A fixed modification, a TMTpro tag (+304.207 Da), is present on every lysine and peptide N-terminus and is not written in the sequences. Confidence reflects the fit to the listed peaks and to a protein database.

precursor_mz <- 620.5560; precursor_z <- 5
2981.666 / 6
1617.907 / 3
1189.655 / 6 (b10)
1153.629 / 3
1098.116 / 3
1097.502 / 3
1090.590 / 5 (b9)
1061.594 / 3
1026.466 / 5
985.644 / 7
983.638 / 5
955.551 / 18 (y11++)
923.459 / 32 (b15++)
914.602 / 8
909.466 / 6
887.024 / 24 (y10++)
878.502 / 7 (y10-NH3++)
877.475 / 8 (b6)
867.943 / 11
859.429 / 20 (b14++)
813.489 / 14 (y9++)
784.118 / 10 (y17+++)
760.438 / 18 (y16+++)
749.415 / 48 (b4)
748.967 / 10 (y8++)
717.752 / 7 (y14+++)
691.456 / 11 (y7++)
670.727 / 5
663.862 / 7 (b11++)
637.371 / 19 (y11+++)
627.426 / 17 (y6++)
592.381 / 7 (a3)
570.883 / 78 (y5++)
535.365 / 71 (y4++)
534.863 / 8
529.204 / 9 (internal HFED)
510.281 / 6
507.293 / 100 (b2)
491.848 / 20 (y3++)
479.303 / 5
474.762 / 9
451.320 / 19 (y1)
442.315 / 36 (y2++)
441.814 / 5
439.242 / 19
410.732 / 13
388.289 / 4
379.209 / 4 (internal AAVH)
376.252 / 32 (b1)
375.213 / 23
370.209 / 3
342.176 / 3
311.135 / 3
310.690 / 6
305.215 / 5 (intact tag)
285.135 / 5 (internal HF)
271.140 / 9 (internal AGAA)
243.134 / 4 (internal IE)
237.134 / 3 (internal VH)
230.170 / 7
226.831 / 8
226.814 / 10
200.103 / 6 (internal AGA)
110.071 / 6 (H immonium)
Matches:
1. AMIEAGAAAVHFEDQLASVKK	high, 99%
Modified residues: only the fixed ones; Calculated mass: 3097.7416 Da; Bonds covered: 18 of 20; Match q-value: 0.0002

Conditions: Proteolysis: trypsin. Measured on Orbitrap Fusion Lumos.